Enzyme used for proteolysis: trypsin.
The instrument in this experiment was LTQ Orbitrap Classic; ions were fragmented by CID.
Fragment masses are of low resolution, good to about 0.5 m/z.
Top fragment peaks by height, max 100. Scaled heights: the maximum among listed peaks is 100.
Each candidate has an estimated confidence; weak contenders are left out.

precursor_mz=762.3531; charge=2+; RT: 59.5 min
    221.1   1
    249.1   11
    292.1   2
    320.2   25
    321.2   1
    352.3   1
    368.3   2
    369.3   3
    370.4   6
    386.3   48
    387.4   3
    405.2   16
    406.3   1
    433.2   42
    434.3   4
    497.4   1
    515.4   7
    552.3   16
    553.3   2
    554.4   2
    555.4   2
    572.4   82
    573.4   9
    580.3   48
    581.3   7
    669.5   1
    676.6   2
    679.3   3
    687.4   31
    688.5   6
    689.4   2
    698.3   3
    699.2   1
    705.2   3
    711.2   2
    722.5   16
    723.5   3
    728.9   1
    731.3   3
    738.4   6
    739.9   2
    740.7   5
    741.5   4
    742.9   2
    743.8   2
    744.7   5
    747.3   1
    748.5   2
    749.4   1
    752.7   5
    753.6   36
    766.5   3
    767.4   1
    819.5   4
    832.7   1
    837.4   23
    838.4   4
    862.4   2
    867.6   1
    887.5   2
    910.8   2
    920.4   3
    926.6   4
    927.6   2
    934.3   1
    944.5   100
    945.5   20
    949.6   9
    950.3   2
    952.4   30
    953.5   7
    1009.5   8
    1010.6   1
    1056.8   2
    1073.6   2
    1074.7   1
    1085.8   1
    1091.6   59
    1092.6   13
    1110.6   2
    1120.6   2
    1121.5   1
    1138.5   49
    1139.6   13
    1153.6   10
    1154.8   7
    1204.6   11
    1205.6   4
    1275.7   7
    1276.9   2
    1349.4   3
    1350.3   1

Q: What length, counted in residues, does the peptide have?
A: Its length is 13 residues.

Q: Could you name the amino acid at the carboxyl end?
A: Arginine, i.e. R.

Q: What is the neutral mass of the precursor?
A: Neutral mass: 1522.692 Da; formula: (m/z − 1.00728) × 2.

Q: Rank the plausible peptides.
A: [Gln->pyro-Glu]-QHALFWADGEPNR
Posterior probability: 0.99

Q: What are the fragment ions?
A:
m/z 386.3: y3
m/z 515.4: y4
m/z 572.4: y5
m/z 687.4: y6
m/z 944.5: y8
m/z 1091.6: y9
m/z 1204.6: y10
m/z 1275.7: y11
m/z 249.1: b2
m/z 320.2: b3
m/z 433.2: b4
m/z 580.3: b5
m/z 766.5: b6
m/z 837.4: b7
m/z 952.4: b8
m/z 1009.5: b9
m/z 1138.5: b10
m/z 368.3: y3-H2O
m/z 369.3: y3-NH3
m/z 926.6: y8-H2O
m/z 1073.6: y9-H2O
m/z 819.5: b7-H2O
m/z 405.2: a4
m/z 552.3: a5
m/z 738.4: a6
m/z 1110.6: a10
m/z 753.6: p-H2O(2+)
m/z 387.4: y3 isotope
m/z 434.3: b4 isotope
m/z 573.4: y5 isotope
m/z 581.3: b5 isotope
m/z 688.5: y6 isotope
m/z 767.4: b6 isotope
m/z 838.4: b7 isotope
m/z 927.6: y8-H2O isotope
m/z 945.5: y8 isotope
m/z 953.5: b8 isotope
m/z 1010.6: b9 isotope
m/z 1074.7: y9-H2O isotope
m/z 1092.6: y9 isotope
m/z 1139.6: b10 isotope
m/z 1205.6: y10 isotope
m/z 1276.9: y11 isotope

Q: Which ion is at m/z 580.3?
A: The peak at m/z 580.3 belongs to b5, i.e. the first 5 residues (QHALF), charge 1+.